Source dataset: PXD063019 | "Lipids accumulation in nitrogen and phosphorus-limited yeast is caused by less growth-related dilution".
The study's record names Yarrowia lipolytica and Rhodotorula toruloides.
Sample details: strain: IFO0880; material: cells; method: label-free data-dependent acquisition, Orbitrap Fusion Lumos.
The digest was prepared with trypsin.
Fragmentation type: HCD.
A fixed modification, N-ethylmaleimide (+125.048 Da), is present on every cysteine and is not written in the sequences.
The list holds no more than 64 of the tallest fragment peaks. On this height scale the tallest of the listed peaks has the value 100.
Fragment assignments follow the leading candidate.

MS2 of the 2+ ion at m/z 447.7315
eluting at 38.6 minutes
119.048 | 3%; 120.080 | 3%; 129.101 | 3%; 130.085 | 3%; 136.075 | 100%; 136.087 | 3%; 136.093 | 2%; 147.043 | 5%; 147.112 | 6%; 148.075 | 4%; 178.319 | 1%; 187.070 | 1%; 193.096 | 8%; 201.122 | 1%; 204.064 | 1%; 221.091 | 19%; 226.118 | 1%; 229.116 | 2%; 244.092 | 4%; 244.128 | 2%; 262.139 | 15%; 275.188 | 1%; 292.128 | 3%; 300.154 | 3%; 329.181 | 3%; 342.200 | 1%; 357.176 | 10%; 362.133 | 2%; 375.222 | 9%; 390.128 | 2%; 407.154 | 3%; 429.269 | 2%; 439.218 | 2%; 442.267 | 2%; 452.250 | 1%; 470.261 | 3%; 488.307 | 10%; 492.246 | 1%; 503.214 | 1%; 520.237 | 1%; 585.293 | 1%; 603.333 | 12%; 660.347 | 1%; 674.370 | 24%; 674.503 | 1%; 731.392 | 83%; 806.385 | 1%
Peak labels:
| m/z | ion |
|---|---|
| 147.112 | y1 |
| 262.139 | y2 |
| 375.222 | y3 |
| 488.307 | y4 |
| 603.333 | y5 |
| 674.370 | y6 |
| 731.392 | y7 |
| 221.091 | b2 |
| 292.128 | b3 |
| 407.154 | b4 |
| 520.237 | b5 |
| 129.101 | y1-H2O |
| 130.085 | y1-NH3 |
| 244.128 | y2-H2O |
| 193.096 | a2 |
| 492.246 | a5 |
| 439.218 | parent-NH3++ |
| 187.070 | internal AD |
| 201.122 | internal DL-CO |
| 229.116 | internal DL |
| 244.092 | internal GAD |
| 300.154 | internal ADL |
| 342.200 | internal DLI |
| 357.176 | internal GADL |
| 136.075 | immonium Y |
Suggested sequence: YGADLIDK 0.99
Modifications: none
Theoretical neutral mass: 893.4494 Da
Error: -1.1 ppm
Share of listed intensity explained: 87%
Bond coverage: 7 of 7
Neutral mass: 893.448 Da
Stretches of unproven order: none